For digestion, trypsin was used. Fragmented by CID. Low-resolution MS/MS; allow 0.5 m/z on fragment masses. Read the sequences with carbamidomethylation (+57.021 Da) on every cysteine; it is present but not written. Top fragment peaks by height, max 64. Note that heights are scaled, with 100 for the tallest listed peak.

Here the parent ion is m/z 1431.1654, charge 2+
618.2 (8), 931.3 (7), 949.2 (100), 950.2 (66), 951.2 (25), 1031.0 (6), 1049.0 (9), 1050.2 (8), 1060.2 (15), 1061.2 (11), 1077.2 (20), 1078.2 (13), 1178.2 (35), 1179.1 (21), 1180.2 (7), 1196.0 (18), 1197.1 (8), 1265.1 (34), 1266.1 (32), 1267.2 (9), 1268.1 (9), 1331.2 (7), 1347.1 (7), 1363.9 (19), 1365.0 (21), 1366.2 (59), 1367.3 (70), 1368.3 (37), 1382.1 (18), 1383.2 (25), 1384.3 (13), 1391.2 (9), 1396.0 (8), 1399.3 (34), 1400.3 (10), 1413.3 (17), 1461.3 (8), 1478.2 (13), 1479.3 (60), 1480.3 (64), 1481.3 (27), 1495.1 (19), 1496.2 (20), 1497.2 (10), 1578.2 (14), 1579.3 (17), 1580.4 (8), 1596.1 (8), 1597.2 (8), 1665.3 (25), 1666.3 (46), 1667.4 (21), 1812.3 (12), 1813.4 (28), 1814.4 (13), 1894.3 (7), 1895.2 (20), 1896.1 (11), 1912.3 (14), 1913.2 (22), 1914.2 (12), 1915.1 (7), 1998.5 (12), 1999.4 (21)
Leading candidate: M(+15.99)ADDDGLEWFSVITSTQPSFTELAGK [0.90]
Mods: oxidation on M1
Molecular formula: C126H189N29O45S
Calculated monoisotopic mass: 2860.3113 Da
Mass error: +1.7 ppm
Share of listed intensity explained: 13%
Cleavages seen: 2 of 25
Peak identities: 618.2 is y6 | 949.2 is y9 | 950.2 is y9 13C